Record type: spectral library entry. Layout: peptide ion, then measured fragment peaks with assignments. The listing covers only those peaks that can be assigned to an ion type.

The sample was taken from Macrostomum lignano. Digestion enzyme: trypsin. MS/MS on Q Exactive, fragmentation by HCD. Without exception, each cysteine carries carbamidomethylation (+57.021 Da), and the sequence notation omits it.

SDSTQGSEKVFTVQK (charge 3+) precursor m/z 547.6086
[101.072, 36] [imm Q];[102.056, 10] [imm E];[120.081, 30] [imm F];[129.103, 100] [y1-18];[130.086, 27] [y1-17];[147.113, 35] [y1]
[175.072, 64] [a2];[203.067, 64] [b2];[257.161, 22] [y2-18];[258.146, 55] [y2-17];[272.090, 7] [b3-18];[275.171, 23] [y2]
[290.098, 7] [b3];[329.181, 7] [int(TVQ)];[374.240, 16] [y3];[475.286, 20] [y4];[561.811, 17] [y10^2];[616.836, 11] [y11-18^2]
[617.327, 21] [y11-17^2];[622.355, 17] [y5];[625.837, 8] [y11^2];[719.878, 16] [y13^2];[721.424, 15] [y6]
Confidence in the match: near certain

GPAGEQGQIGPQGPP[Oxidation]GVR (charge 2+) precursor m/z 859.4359
[101.072, 7] [imm Q];[102.056, 3] [imm E];[127.087, 21] [a2];[155.082, 24] [b2];[169.097, 5] [int(PA)];[175.119, 20] [y1]
[186.088, 4] [int(QG)];[187.071, 5] [int(GE)];[208.108, 4] [b3-18];[226.119, 16] [b3];[240.098, 4] [int(EQ-18)];[258.109, 4] [int(EQ)]
[283.140, 10] [b4];[297.119, 8] [int(GEQ-18)];[314.146, 6] [int(QGQ)];[315.130, 6] [int(GEQ)];[331.209, 3] [y3];[355.162, 7] [int(PAGE)]
[372.152, 12] [int(GEQG)];[384.188, 6] [a5];[394.172, 19] [b5-18];[412.183, 12] [b5];[444.257, 9] [y4];[483.220, 3] [int(PAGEQ)]
[522.231, 7] [b6-18];[523.212, 6] [b6-17];[524.284, 4] [y5-17];[540.241, 10] [b6];[541.310, 28] [y5];[581.305, 4] [y6-17]
[597.261, 4] [b7];[598.331, 32] [y6];[707.309, 6] [b8-18];[708.297, 5] [b8-17];[725.322, 7] [b8];[810.411, 3] [a9]
[820.397, 5] [b9-18];[821.387, 4] [b9-17];[823.443, 31] [y8];[838.398, 8] [b9];[850.427, 5] [prec-18^2];[850.921, 7] [prec-17^2]
[863.438, 3] [y9-17];[880.464, 100] [y9];[993.549, 38] [y10];[1121.612, 9] [y11];[1161.599, 3] [y12-17];[1178.629, 43] [y12]
[1289.660, 5] [y13-17];[1306.687, 17] [y13];[1435.733, 4] [y14];[1492.749, 7] [y15];[1563.786, 7] [y16]
Confidence in the match: very likely

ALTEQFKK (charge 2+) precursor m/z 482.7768
[101.071, 13] [imm Q];[102.055, 3] [imm E];[120.081, 12] [imm F];[129.103, 71] [y1-18];[130.087, 24] [y1-17];[147.113, 24] [y1]
[157.134, 100] [a2];[185.129, 17] [b2];[257.197, 5] [y2-18];[275.208, 15] [y2];[359.156, 16] [int(TEQ)];[390.716, 7] [y6^2]
[397.206, 4] [b4-18];[422.275, 14] [y3];[447.257, 5] [y7^2];[532.321, 5] [y4-18];[533.309, 4] [y4-17];[550.334, 6] [y4]
[679.379, 9] [y5];[780.427, 27] [y6]
Confidence in the match: near certain

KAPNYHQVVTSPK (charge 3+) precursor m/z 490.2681
[101.071, 5] [imm Q];[101.108, 3] [a1];[110.072, 31] [imm H];[129.102, 100] [y1-18];[130.086, 7] [y1-17];[136.076, 7] [imm Y]
[147.113, 9] [y1];[157.097, 3] [y3-18^2];[167.082, 3] [int(SP-18)];[182.129, 5] [b2-18];[183.113, 9] [b2-17];[184.108, 2] [int(PN-28)]
[185.092, 2] [int(SP)];[200.140, 8] [b2];[212.104, 18] [int(PN)];[226.155, 12] [y2-18];[227.140, 2] [y2-17];[244.166, 42] [y2]
[266.125, 4] [int(HQ)];[301.129, 2] [int(YH)];[331.197, 9] [y3];[347.669, 2] [b6-17^2];[356.181, 3] [b6^2];[365.194, 3] [int(HQV)]
[370.716, 2] [y7-18^2];[375.166, 6] [int(PNY)];[411.698, 3] [b7-17^2];[420.211, 7] [b7^2];[432.245, 5] [y4];[448.253, 3] [y8^2]
[469.747, 3] [b8^2];[512.227, 3] [int(PNYH)];[529.783, 2] [y9^2];[531.313, 5] [y5];[586.807, 2] [y10^2];[630.382, 4] [y6]
[635.333, 6] [y11^2];[640.279, 4] [int(PNYHQ)];[670.850, 4] [y12^2];[711.356, 2] [b6];[739.349, 3] [int(PNYHQV)];[758.439, 5] [y7]
[895.499, 3] [y8]
Confidence in the match: near certain